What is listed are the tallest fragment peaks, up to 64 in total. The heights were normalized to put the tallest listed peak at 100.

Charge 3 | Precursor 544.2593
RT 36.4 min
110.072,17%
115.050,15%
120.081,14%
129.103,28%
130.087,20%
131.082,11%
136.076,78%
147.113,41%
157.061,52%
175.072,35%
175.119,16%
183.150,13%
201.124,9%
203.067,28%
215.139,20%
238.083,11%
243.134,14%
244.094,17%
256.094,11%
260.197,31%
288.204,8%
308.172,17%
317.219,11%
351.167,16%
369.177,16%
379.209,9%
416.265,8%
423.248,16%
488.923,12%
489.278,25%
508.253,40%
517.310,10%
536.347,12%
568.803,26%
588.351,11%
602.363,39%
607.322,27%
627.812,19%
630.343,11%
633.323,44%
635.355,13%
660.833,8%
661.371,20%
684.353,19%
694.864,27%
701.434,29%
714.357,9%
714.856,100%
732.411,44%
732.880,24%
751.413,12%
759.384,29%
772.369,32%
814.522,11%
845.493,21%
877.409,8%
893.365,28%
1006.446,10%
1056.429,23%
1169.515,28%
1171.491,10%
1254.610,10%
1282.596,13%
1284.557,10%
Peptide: SDYEDRVDDYIIK (0.99)
Molecular formula: C71H107N17O27; Theoretical neutral mass: 1629.7522 Da; Explained intensity: 34%; Cleavages seen: 7 of 12; Precursor neutral mass: 1629.756 Da; Residues the ladder does not order: D5-D9, Y10-I11
Marked peaks: y1-H2O 129.103 | y1-NH3 130.087 | immonium Y 136.076 | y1 147.113 | a2 175.072 | b2 203.067 | y2 260.197 | y4 536.347 | y9^2+ 568.803 | y10^2+ 633.323 | y11^2+ 714.856 | y12^2+ 772.369

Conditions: The proteins were cleaved with trypsin. Tandem mass spectra were obtained on Orbitrap Fusion Lumos by means of HCD fragmentation.